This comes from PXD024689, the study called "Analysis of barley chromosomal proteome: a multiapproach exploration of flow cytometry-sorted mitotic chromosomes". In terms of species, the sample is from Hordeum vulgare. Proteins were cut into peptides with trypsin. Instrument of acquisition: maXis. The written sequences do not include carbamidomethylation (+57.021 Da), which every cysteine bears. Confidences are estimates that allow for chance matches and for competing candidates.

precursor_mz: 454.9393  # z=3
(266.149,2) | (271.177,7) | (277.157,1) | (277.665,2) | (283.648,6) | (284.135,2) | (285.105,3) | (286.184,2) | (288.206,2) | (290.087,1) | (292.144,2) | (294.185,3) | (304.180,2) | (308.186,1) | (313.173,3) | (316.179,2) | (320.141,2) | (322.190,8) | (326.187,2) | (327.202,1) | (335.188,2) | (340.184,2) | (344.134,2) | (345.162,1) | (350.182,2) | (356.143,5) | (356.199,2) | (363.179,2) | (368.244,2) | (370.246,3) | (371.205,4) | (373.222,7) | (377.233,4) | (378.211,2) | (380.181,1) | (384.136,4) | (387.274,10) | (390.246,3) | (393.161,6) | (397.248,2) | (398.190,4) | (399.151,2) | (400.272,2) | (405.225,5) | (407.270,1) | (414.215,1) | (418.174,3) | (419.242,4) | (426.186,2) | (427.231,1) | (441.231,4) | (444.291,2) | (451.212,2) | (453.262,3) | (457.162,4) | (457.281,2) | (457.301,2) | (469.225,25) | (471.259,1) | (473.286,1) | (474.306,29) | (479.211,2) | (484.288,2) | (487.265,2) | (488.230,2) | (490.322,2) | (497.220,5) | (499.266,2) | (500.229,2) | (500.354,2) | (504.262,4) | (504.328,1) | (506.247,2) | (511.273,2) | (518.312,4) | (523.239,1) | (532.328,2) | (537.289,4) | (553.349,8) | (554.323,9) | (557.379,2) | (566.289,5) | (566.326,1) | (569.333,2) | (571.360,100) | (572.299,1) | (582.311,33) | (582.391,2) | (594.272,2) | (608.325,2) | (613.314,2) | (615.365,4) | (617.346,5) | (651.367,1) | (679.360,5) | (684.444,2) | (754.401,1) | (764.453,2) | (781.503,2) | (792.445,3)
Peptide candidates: {"IAHM(ox)LPLPSVLR": "99%"}
Modifications: oxidation on M4
Formula: C62H107N17O15S
Bond coverage: 8 of 11
Measured neutral mass: 1361.796 Da
Fragment ions:
288.21	y2 +LR
387.27	y3 +V
474.31	y4 +S
571.36	y5 +P
286.18	y5++
684.44	y6 +L
781.50	y7 +P
322.19	b3 +IAH
469.23	b4 +M(ox)
582.31	b5 +L
679.36	b6 +P
340.18	b6++
792.45	b7 +L
271.18	y2-NH3
370.25	y3-NH3
457.28	y4-NH3
553.35	y5-H2O
304.18	b3-H2O
405.23	b4-CH4SO
451.21	b4-H2O
518.31	b5-CH4SO
615.37	b6-CH4SO
441.23	a4
651.37	a6
764.45	a7
285.11	int(HM(ox))
356.14	int(AHM(ox))
397.25	int(LPSV)
398.19	int(HM(ox)L)